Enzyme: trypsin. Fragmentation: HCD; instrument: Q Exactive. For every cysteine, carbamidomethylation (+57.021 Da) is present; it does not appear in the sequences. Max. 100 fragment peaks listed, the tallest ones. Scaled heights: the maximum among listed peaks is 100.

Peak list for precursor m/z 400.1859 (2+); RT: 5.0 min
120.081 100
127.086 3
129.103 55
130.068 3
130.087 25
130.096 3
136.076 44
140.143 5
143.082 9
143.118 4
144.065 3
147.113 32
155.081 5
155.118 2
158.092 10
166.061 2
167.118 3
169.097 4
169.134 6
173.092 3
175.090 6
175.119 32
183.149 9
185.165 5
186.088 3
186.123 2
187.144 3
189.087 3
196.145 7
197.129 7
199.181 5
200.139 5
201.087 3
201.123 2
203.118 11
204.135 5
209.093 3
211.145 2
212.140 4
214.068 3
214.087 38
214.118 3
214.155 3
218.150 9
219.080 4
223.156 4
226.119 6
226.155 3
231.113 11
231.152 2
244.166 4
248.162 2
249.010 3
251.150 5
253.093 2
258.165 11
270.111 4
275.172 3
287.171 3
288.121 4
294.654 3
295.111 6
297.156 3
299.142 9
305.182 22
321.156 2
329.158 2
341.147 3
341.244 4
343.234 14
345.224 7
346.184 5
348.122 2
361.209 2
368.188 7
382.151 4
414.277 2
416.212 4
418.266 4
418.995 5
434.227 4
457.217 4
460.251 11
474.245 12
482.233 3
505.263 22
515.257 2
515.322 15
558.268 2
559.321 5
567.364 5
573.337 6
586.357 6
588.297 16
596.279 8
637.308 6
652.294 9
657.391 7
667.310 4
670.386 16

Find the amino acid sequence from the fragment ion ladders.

The neutral mass of the precursor (m/z 400.1859, 2+) is 798.357 Da.

With water plus a proton (19.018) as the starting point, the y ladder from the C-terminus reads:
y1 147.113: +128.095 = K
y2 218.150: +71.037 = A
y3 305.182: +87.032 = S
y4 434.227: +129.045 = E
y5 505.263: +71.036 = A
y6 652.294: +147.031 = M(+15.99)
What is left from the last y ion to MH+: 147.07 = F

The matching sequence is FM[+15.9949]AESAK, which has a calculated mass of 798.358 Da.

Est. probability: 99%
Labelled peaks:
* 120.081 = imm(F)
* 129.103 = y1-H2O
* 130.087 = y1-NH3
* 147.113 = y1
* 200.139 = y2-H2O
* 201.123 = y2-NH3
* 218.150 = y2
* 231.113 = b2-CH4SO
* 270.111 = int. AES-H2O
* 287.171 = y3-H2O
* 288.121 = int. AES
* 295.111 = b2
* 305.182 = y3
* 348.122 = int. M[+15.9949]AE
* 368.188 = p-CH4SO 2+
* 416.212 = y4-H2O
* 434.227 = y4
* 505.263 = y5
* 588.297 = y6-CH4SO
* 652.294 = y6
Probable second peptide in the scan: KPIDVAR [z=2] - y1 175.119, b2 226.155, y3 345.224, y4 460.251, y5 573.337, y6 670.386